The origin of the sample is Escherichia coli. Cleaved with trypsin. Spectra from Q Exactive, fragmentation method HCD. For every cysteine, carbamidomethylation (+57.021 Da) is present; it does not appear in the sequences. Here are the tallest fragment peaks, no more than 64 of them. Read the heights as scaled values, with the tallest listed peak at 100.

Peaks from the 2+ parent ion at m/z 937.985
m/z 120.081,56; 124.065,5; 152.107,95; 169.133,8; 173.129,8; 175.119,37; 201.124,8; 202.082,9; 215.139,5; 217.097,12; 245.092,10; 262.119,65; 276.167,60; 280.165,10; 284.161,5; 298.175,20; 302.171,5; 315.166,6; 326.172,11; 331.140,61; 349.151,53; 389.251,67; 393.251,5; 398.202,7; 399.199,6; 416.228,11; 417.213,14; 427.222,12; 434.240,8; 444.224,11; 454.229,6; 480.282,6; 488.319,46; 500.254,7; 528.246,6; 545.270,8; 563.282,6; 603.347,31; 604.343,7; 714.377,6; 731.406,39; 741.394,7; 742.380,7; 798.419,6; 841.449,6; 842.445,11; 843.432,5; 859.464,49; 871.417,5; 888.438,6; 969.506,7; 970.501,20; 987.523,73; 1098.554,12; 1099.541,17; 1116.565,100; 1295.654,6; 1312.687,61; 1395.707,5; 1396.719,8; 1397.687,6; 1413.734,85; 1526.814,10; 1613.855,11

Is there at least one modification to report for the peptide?
Yes, modified as follows: crotonylation on K6.

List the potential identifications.
FNSLTK[Crotonyl]EQQQDVITR 99%

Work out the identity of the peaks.
y1+ (175.119), y2+ (276.167), y3+ (389.251), y4+ (488.319), y5+ (603.347), y6+ (731.406), y7+ (859.464), y8+ (987.523), y9+ (1116.565), y10+ (1312.687), y11+ (1413.734), y12+ (1526.814), y13+ (1613.855), b2+ (262.119), b3+ (349.151), b5+ (563.282), y6-NH3+ (714.377), y7-H2O+ (841.449), y8-H2O+ (969.506), y8-NH3+ (970.501), y9-H2O+ (1098.554), y9-NH3+ (1099.541), y10-NH3+ (1295.654), y11-NH3+ (1396.719), y13-H2O++ (798.419), b2-NH3+ (245.092), b3-H2O+ (331.140), b4-H2O+ (444.224), b5-H2O+ (545.270), b6-H2O+ (741.394), b6-NH3+ (742.380), b7-NH3+ (871.417), int SL-CO (173.129), int SL (201.124), int NS (202.082), int LT (215.139), int TK[Crotonyl]-H2O (280.165), int SLT-H2O (284.161), int TK[Crotonyl] (298.175), int SLT (302.171), int NSL (315.166), int K[Crotonyl]E (326.172), int TK[Crotonyl]E (427.222), int K[Crotonyl]EQ (454.229), immonium F (120.081)